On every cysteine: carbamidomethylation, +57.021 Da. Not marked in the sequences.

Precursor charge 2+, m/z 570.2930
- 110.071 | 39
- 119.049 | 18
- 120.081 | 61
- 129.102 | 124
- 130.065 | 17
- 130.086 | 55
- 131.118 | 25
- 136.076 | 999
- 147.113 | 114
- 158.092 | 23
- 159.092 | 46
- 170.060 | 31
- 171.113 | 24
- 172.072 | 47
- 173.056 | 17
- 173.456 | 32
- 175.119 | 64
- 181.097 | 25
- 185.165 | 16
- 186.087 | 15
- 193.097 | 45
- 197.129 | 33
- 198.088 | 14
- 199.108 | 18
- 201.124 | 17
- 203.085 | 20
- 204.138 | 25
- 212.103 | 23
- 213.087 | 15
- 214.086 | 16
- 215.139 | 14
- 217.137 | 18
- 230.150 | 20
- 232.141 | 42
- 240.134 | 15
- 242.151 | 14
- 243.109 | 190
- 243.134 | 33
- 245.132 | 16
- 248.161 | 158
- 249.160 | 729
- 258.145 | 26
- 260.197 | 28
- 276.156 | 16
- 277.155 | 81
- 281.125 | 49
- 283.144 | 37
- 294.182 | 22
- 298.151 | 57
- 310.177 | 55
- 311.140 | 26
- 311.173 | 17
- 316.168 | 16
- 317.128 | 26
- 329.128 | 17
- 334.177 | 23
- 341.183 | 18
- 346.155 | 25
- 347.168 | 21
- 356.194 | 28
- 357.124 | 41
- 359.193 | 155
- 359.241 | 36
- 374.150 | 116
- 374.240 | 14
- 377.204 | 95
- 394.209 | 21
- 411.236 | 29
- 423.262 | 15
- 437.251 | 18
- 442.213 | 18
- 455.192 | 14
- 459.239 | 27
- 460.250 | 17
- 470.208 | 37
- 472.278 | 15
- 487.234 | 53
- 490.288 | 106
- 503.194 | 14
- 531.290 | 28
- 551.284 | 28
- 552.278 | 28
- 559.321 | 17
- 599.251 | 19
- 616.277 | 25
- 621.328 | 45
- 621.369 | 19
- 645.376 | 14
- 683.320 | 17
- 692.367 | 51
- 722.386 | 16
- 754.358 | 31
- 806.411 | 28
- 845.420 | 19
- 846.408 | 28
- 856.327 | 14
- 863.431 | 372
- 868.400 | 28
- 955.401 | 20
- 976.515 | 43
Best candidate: YIGNAMIETK
Confidence in the match: 99%
PTMs: none | Elemental formula: C50H82N12O16S | Monoisotopic mass: 1138.5692 Da | Backbone bonds with an ion: 9 of 9 | Source protein: Lysine 5,6-aminomutase alpha subunit (FN1863, Q8RHX7) | Protein positions: 78-87 | Species: Fusobacterium nucleatum | Order not fixed by the main ion series: none
Ion assignments: 147.113: y1; 248.161: y2; 377.204: y3; 490.288: y4; 621.328: y5; 692.367: y6; 806.411: y7; 863.431: y8; 976.515: y9; 277.155: b2; 334.177: b3; 129.102: y1-H2O; 130.086: y1-NH3; 230.150: y2-H2O; 359.193: y3-H2O; 472.278: y4-H2O; 845.420: y8-H2O; 846.408: y8-NH3; 316.168: b3-H2O; 249.160: a2; 158.092: int NA-CO; 171.113: int IG; 172.072: int GN; 186.087: int NA; 203.085: int AM; 215.139: int IE-CO; 217.137: int MI-CO; 243.109: int GNA; 243.134: int IE; 245.132: int MI; 317.128: int NAM; 356.194: int IGNA; 374.150: int GNAM; 136.076: Imm-Y
Probably mixed in: SSPNAMDYVR, 2+, precursor 570.26. Ions: 175.119: y1; 437.251: y3; 552.278: y4; 683.320: y5; 754.358: y6; 868.400: y7

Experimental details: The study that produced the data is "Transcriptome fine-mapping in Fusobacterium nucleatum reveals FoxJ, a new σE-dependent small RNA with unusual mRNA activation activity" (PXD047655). Derived from Fusobacterium nucleatum subsp. nucleatum ATCC 23726. For digestion, trypsin was used. Tandem mass spectra were obtained on Orbitrap Fusion by means of HCD fragmentation.